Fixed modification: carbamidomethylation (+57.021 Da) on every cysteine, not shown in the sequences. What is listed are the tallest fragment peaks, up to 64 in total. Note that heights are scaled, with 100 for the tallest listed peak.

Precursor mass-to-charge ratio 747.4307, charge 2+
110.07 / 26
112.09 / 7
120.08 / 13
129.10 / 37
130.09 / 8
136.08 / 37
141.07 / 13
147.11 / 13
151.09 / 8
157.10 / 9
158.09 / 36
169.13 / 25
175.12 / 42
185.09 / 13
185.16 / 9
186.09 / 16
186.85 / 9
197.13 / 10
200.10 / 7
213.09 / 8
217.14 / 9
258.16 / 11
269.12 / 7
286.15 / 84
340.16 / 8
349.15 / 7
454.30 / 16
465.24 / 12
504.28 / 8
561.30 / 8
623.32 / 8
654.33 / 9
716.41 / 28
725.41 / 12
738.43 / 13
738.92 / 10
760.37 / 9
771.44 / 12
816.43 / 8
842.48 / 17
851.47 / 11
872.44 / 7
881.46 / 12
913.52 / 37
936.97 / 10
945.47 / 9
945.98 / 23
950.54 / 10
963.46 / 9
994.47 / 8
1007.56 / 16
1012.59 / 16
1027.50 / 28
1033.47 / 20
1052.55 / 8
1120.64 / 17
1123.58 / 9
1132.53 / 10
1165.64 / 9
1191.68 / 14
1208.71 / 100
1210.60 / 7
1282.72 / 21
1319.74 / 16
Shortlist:
* (fo)-TRPVVAAGAVGLAQR 0.60
* T(fo)RPVVAAGAVGLAQR 0.20
The doubt is over which residue is modified.
Peak labels for the first candidate:
| m/z | ion |
|---|---|
| 112.09 | R-NH3 immonium |
| 129.10 | int(VG-CO) |
| 157.10 | int(VG) |
| 158.09 | y1-NH3 |
| 169.13 | int(PV-CO) |
| 175.12 | y1 |
| 197.13 | int(PV) |
| 200.10 | int(AQ) |
| 258.16 | a2 |
| 269.12 | b2-NH3 |
| 286.15 | b2 |
| 465.24 | b4-NH3 |
| 504.28 | b11++ |
| 738.43 | parent-H2O++ |
| 738.92 | parent-NH3++ |
| 771.44 | y8 |
| 842.48 | y9 |
| 851.47 | b9 |
| 913.52 | y10 |
| 950.54 | b10 |
| 1007.56 | b11 |
| 1012.59 | y11 |
| 1120.64 | b12 |
| 1191.68 | b13 |
| 1208.71 | y13 |
| 1319.74 | b14 |

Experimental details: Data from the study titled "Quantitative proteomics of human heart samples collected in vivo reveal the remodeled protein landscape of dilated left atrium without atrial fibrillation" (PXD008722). The sample was obtained from Homo sapiens. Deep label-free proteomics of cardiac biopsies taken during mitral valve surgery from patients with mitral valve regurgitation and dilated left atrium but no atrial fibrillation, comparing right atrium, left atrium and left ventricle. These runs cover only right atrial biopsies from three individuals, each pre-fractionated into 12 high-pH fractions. Sample details: material: right atrium biopsy; clinical group: mitral valve regurgitation; fraction: 9. Enzymatic digestion was performed using trypsin. Fragmentation: HCD; instrument: Q Exactive.